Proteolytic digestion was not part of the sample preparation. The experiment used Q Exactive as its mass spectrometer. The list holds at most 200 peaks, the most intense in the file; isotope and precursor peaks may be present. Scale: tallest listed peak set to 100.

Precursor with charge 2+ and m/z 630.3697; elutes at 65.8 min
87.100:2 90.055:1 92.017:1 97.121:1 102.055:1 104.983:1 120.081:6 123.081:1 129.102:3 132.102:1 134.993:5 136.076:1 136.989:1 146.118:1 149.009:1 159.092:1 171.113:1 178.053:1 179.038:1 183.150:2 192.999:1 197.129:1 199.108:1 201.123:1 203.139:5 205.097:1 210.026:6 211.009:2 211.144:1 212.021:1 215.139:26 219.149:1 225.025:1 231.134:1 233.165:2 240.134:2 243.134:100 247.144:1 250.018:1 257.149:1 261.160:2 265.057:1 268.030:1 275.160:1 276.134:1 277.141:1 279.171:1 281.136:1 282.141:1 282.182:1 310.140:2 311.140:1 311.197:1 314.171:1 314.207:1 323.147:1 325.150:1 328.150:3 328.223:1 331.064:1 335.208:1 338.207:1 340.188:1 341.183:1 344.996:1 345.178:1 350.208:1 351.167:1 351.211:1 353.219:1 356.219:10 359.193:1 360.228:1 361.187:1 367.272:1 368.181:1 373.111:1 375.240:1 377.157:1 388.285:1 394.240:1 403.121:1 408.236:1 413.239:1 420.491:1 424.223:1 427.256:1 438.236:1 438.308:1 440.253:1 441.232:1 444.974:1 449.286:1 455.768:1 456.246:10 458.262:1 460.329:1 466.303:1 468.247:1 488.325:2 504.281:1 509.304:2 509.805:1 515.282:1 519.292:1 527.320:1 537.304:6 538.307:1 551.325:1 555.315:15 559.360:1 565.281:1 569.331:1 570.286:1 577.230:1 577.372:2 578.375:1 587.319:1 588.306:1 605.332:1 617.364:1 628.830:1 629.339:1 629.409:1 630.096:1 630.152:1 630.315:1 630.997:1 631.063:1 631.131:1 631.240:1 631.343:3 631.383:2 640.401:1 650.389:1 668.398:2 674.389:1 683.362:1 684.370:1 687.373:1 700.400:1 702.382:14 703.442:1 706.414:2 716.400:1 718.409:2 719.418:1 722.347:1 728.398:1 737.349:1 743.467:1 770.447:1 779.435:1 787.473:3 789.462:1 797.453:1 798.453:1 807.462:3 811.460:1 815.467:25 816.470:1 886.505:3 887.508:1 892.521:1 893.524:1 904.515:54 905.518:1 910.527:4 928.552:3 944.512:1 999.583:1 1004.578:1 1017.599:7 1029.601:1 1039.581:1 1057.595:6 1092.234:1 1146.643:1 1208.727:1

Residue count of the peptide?
Peptide length = 11 residues.

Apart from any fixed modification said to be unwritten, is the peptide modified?
No, none to report.

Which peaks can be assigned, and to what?
  90.055 y1
  203.139 y2
  350.208 y3
  577.372 y5
  706.414 y6
  807.462 y7
  904.515 y8
  1017.599 y9
  509.304 y9 2+
  1146.643 y10
  243.134 b2
  356.219 b3
  683.362 b6
  811.460 b7
  910.527 b8
  455.768 b8 2+
  1057.595 b9
  886.505 y8-H2O
  999.583 y9-H2O
  338.207 b3-H2O
  892.521 b8-H2O
  1039.581 b9-H2O
  215.139 a2
  328.223 a3
  1029.601 a9
  171.113 int(PT-CO)
  183.150 int(IP-CO)
  199.108 int(PT)
  211.144 int(IP)
  219.149 int(VF-CO)
  233.165 int(FL-CO)
  247.144 int(VF)
  261.160 int(FL)
  310.140 int(PTE-H2O)
  328.150 int(PTE)
  340.188 int(EIP)
  341.183 int(TEK-H2O)
  359.193 int(TEK)
  360.228 int(VFL)
  375.240 int(KVF)
  441.232 int(EIPT)
  456.246 int(PTEK)
  458.262 int(TEKV)
  488.325 int(KVFL)
  504.281 int(EKVF)
  555.315 int(PTEKV)
  702.382 int(PTEKVF)
  102.055 imm(E)
  120.081 imm(F)
  311.140 int(PTE-H2O) isotope
  351.211 y3 isotope
  509.805 y9 2+ isotope
  578.375 y5 isotope
  887.508 y8-H2O isotope
  893.524 b8-H2O isotope
  905.518 y8 isotope

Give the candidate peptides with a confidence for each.
1. IEIPTEKVFLA - 99%

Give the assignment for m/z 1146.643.
Ion: y10. m/z: 1146.643. Corresponds to the last 10 residues (EIPTEKVFLA), charge 1+.